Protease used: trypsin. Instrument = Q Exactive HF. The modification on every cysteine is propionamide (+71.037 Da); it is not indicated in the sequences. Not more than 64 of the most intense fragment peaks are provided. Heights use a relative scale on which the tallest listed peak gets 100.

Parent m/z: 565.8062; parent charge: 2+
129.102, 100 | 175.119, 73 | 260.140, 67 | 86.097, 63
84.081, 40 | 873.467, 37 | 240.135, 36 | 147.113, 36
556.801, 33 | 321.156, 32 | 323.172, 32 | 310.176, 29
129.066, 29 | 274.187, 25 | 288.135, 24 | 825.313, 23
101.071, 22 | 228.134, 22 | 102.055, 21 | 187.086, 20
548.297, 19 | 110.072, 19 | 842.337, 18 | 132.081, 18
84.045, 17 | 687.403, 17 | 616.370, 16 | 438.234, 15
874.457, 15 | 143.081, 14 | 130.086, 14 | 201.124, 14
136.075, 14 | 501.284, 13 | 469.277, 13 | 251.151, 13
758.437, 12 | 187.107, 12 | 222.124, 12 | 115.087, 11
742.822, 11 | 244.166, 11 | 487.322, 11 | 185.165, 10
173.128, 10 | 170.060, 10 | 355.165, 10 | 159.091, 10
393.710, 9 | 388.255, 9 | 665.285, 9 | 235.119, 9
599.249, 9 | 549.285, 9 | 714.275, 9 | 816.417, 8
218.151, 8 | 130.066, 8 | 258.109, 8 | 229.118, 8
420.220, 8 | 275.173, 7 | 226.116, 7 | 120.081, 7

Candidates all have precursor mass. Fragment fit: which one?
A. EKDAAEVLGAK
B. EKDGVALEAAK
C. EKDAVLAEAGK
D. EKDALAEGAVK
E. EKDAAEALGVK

A, peptide EKDAAEVLGAK. The counts of b and y ions that match are 11 for A, 5 for B, 6 for C, 5 for D and 8 for E.

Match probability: 0.99
Fragment assignments:
84.045  E-H2O immonium
84.081  K-NH3 immonium
86.097  L/I immonium
102.055  a1
129.102  y1-H2O
130.086  y1-NH3
147.113  y1
201.124  y2-NH3
218.151  y2
240.135  b2-H2O
244.166  y5²⁺
258.109  internal-DAA
275.173  y3
355.165  b3-H2O
388.255  y4
487.322  y5
501.284  y10²⁺
556.801  precursor-H2O²⁺
616.370  y6
687.403  y7
758.437  y8
873.467  y9